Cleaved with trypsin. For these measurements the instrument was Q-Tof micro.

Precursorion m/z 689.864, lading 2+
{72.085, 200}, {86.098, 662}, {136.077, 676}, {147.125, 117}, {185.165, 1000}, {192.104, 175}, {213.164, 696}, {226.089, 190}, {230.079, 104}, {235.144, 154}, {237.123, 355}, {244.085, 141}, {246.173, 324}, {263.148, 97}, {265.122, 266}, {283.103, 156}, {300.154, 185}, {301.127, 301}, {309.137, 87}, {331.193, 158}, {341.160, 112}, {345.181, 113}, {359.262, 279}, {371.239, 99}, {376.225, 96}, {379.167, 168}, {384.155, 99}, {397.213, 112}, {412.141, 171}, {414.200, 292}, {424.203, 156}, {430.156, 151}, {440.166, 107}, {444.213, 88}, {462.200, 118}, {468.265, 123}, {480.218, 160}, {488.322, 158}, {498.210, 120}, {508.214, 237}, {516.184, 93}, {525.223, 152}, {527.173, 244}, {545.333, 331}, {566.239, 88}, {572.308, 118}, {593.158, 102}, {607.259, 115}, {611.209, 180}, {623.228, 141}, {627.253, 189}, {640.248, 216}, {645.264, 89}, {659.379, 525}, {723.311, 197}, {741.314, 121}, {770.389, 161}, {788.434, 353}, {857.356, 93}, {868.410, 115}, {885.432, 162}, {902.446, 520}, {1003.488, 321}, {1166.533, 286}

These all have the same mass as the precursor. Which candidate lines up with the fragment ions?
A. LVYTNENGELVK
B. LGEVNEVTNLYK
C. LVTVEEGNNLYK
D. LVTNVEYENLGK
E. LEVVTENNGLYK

A; LVYTNENGELVK. Count the b and y ions that match: 11 for A, 1 for B, 2 for C, 2 for D and 0 for E.

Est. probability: 99%
Peak assignments: [(86.098, "Imm-L/I"), (136.077, "Imm-Y"), (185.165, "a2"), (213.164, "b2"), (237.123, "YT-CO internal"), (246.173, "y2"), (265.122, "YT internal"), (300.154, "GEL internal"), (359.262, "y3"), (376.225, "b3"), (379.167, "YTN internal"), (414.200, "NGEL internal"), (430.156, "ENGE internal"), (488.322, "y4"), (508.214, "YTNE internal"), (545.333, "y5"), (659.379, "y6"), (770.389, "y7-H2O"), (788.434, "y7"), (885.432, "y8-NH3"), (902.446, "y8"), (1003.488, "y9"), (1166.533, "y10")]